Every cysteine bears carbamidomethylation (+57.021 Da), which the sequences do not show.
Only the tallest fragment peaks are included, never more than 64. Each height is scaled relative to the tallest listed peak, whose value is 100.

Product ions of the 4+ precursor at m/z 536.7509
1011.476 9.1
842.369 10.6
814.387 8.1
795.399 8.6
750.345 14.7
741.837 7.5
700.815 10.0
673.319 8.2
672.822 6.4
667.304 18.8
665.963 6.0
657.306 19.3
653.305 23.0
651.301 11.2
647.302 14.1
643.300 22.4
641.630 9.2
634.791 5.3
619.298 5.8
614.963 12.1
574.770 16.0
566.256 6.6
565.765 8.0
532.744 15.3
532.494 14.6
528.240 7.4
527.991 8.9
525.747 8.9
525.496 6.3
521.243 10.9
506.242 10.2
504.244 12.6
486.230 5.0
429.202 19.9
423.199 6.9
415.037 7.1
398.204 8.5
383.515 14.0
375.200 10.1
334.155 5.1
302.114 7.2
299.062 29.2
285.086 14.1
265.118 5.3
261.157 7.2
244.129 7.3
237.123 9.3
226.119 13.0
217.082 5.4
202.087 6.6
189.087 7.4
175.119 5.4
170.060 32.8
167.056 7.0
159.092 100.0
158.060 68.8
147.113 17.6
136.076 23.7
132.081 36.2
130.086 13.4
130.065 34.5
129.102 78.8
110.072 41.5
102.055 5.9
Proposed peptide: WDTNKVDHHTDKYENNK (near certain, 99%)
Molecular formula: C92H134N28O32 | Mass error: +1.2 ppm | Matched intensity: 61% | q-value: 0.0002 | Protein: Coagulation factor XIII A chain (F13A1, P00488) | Residues: 58-74 | Organism: Homo sapiens | Neutral mass: 2142.974 Da | Stretches of unproven order: T3-N4, T10-D11
Assigned peaks: 147.113 [y1 +K] | 261.157 [y2 +N] | 375.200 [y3 +N] | 504.244 [y4 +E] | 667.304 [y5 +Y] | 334.155 [y5++] | 795.399 [y6 +K] | 398.204 [y6++] | 1011.476 [y8 +TD] | 506.242 [y8++] | 574.770 [y9++ +H] | 383.515 [y9+++] | 643.300 [y10++ +H] | 429.202 [y10+++] | 700.815 [y11++ +D] | 750.345 [y12++ +V] | 814.387 [y13++ +K] | 614.963 [y15+++ +TN] | 653.305 [y16+++ +D] | 302.114 [b2 +WD] | 129.102 [y1-H2O] | 130.086 [y1-NH3] | 244.129 [y2-NH3] | 486.230 [y4-H2O] | 565.765 [y9-H2O++] | 566.256 [y9-NH3++] | 634.791 [y10-NH3++] | 741.837 [y12-NH3++] | 842.369 [b7-NH3] | 532.494 [prec-NH3++++] | 189.087 [internal-DT-CO] | 217.082 [internal-DT] | 102.055 [imm E] | 110.072 [imm H] | 136.076 [imm Y] | 159.092 [imm W] | 532.744 [prec-NH3++++ isotope]

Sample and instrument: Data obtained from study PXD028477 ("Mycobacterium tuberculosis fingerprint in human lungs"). The study's record names Homo sapiens and Mycobacterium tuberculosis H37Rv. EBC lyophilised; 35 µg protein in 5% SDS, TCEP/chloroacetamide, S-Trap trypsin digestion; nanoLC C18 50 cm, 60 min gradient, Q Exactive HF-X DDA top12 HCD; Mascot search against human and M. tuberculosis H37Rv. Conditions of this sample: material: exhaled breath condensate; extract: total protein, trypsin digest. The digestion used trypsin. Mass spectrometer: Q Exactive HF-X.